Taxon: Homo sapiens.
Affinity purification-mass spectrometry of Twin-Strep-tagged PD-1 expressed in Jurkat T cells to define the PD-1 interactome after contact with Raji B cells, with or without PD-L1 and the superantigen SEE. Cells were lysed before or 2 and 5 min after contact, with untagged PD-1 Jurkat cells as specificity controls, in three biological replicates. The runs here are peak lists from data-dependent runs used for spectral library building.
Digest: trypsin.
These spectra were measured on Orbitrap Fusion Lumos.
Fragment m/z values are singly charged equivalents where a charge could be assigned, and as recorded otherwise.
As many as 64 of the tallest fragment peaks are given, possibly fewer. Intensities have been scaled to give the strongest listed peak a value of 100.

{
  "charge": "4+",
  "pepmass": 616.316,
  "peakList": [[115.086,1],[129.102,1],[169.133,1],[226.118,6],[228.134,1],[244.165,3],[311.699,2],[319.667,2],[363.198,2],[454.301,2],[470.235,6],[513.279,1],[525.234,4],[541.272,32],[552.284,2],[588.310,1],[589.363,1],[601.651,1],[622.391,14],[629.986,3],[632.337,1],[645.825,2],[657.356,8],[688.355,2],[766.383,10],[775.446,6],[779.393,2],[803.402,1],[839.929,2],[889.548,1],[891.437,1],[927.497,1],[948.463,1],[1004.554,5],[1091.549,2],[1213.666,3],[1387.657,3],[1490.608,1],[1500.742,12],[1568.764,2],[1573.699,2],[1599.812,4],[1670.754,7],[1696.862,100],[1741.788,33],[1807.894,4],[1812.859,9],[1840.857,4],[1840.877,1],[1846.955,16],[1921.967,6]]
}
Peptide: RSPEAPQPVIAMEEPAVPAPLPK with a calcium ion in place of two protons (+37.947 Da) (unlocalised)
Estimated confidence: 90%
Protein: Hematopoietic lineage cell-specific protein (HCLS1, P14317)
Protein positions: 274-296
Species: Homo sapiens
Matched peaks:
mz,ion
129.102,y1-H2O
226.118,int PQ
244.165,y2
311.699,y6^2+
319.667,b6^2+
454.301,y4
470.235,b4
513.279,a5
541.272,b5
622.391,y6
766.383,b7
839.929,y16-H2O^2+
889.548,y9
1387.657,y13
1500.742,y14
1573.699,b14
1599.812,y15
1670.754,b15
1696.862,y16
1741.788,b16
1807.894,y17-NH3
1812.859,a17
1840.857,b17
1921.967,y18